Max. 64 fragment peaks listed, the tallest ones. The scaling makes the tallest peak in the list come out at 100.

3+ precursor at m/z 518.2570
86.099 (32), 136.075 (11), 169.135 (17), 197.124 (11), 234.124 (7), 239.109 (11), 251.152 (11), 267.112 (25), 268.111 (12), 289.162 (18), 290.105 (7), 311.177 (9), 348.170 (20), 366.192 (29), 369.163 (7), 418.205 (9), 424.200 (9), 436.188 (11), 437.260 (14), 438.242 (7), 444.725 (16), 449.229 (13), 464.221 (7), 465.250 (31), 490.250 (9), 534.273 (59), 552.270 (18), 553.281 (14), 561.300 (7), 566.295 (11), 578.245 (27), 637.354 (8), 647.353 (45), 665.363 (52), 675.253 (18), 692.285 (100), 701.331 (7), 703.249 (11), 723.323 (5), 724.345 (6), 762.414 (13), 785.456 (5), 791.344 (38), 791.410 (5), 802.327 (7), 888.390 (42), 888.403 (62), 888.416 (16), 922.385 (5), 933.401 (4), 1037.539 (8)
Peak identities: 289.162: y2, 418.205: y3, 578.245: y4, 692.285: y5, 791.344: y6, 888.403: y7, 267.112: b2, 465.250: b4, 552.270: b5, 665.363: b6, 762.414: b7, 675.253: y5-NH3, 436.188: y7-NH3 2+, 348.170: b3-H2O, 534.273: b5-H2O, 647.353: b6-H2O, 239.109: a2, 86.099: L/I immonium
Peptide: HEVVSIPVNC(+57.02)ENR, probability 0.99
PTMs: carbamidomethylation on C10; Monoisotopic mass: 1551.7464 Da; Intensity explained: 62%; Backbone bonds with an ion: 9 of 12; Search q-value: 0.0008; Measured neutral mass: 1551.749 Da; Order not fixed by the main ion series: H1-E2, N12-R13

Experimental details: Organism(s): Schistosoma haematobium. Proteolysis: trypsin. The instrument was TripleTOF 5600.